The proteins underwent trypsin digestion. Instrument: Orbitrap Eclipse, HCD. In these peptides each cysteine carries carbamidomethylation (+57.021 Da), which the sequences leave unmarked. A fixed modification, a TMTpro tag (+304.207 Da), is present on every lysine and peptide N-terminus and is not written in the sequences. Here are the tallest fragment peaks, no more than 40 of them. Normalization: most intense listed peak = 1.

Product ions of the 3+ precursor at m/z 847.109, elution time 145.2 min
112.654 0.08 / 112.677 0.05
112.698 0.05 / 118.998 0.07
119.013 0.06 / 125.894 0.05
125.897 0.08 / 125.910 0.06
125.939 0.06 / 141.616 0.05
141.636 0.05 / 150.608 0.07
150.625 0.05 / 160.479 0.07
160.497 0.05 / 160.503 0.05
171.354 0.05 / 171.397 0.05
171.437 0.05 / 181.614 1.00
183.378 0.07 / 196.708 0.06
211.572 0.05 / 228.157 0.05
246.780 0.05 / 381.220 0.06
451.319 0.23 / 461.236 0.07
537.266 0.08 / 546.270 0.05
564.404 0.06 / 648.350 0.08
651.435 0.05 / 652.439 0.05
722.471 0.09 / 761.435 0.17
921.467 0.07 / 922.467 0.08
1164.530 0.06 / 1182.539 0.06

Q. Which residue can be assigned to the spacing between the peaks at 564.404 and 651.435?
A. The spacing of 87.031 matches serine (S), whose residue mass is 87.032.

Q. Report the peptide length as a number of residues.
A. Residue count: 16.

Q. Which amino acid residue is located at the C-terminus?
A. Lysine, i.e. K.

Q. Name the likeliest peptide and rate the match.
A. {"VEDLCCTLYDMLASIK": "very strong"}

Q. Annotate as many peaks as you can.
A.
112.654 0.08 ? / 112.677 0.05 ?
112.698 0.05 ? / 118.998 0.07 ?
119.013 0.06 ? / 125.894 0.05 ?
125.897 0.08 ? / 125.910 0.06 ?
125.939 0.06 ? / 141.616 0.05 ?
141.636 0.05 ? / 150.608 0.07 ?
150.625 0.05 ? / 160.479 0.07 ?
160.497 0.05 ? / 160.503 0.05 ?
171.354 0.05 ? / 171.397 0.05 ?
171.437 0.05 ? / 181.614 1.00 ?
183.378 0.07 ? / 196.708 0.06 ?
211.572 0.05 ? / 228.157 0.05 ?
246.780 0.05 ? / 381.220 0.06 ?
451.319 0.23 y(1) / 461.236 0.07 ?
537.266 0.08 ? / 546.270 0.05 ?
564.404 0.06 y(2) / 648.350 0.08 b(3)
651.435 0.05 y(3) / 652.439 0.05 ?
722.471 0.09 y(4) / 761.435 0.17 b(4)
921.467 0.07 b(5) / 922.467 0.08 b(5) isotope
1164.530 0.06 b(7)-H2O / 1182.539 0.06 b(7)

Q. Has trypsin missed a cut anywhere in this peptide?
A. No missed cleavages.

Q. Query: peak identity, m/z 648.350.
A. The identity of the m/z 648.350 peak is b(3): the first 3 residues (VED), charge 1+.

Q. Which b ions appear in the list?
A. b3, b4, b5 and b7.

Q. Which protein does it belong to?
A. Activating signal cointegrator 1 complex subunit 3 (ASCC3, Q8N3C0), residues 244 to 259.